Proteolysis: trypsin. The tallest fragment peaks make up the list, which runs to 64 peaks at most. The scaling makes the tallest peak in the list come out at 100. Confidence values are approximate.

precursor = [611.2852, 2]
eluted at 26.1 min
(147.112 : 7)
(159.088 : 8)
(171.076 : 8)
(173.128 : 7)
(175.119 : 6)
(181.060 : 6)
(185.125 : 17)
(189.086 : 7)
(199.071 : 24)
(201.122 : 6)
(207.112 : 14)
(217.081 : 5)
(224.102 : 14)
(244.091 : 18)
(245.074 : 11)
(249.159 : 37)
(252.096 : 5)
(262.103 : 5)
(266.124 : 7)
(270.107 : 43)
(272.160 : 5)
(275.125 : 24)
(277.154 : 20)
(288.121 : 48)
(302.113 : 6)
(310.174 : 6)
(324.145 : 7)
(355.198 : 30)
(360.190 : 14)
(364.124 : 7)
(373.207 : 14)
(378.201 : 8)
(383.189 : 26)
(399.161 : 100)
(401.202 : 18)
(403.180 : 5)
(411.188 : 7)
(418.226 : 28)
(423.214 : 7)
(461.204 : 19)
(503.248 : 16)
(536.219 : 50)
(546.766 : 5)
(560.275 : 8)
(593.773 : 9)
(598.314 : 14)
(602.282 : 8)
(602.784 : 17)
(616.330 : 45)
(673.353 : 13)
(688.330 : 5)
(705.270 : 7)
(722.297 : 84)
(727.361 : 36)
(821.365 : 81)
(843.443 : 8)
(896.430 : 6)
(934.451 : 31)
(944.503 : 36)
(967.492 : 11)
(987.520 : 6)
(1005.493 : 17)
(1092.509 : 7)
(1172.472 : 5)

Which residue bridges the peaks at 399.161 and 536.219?
The two peaks differ by 137.058; this matches histidine (H), residue mass 137.059.

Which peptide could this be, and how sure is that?
1. ESALVWHHQD, probability 0.99

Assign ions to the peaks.
y2 at 262.103; y3 at 399.161; y4 at 536.219; y5 at 722.297; y6 at 821.365; y6^2+ at 411.188; y7 at 934.451; y8 at 1005.493; y8^2+ at 503.248; y9 at 1092.509; y9^2+ at 546.766; b2 at 217.081; b3 at 288.121; b4 at 401.202; y2-18 at 244.091; y2-17 at 245.074; y5-17 at 705.270; b2-18 at 199.071; b3-18 at 270.107; b4-18 at 383.189; a2 at 189.086; a4 at 373.207; precursor-18^2+ at 602.282; int. HQ at 266.124; int. SAL at 272.160; int. HH at 275.125; int. WH at 324.145; int. HHQ at 403.180; int. VWH at 423.214; int. WHH at 461.204; int. VWHH at 560.275

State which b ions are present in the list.
b2, b3 and b4.

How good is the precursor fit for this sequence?
The calculated m/z is 611.2860, so the error is -1.3 ppm.

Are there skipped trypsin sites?
Zero.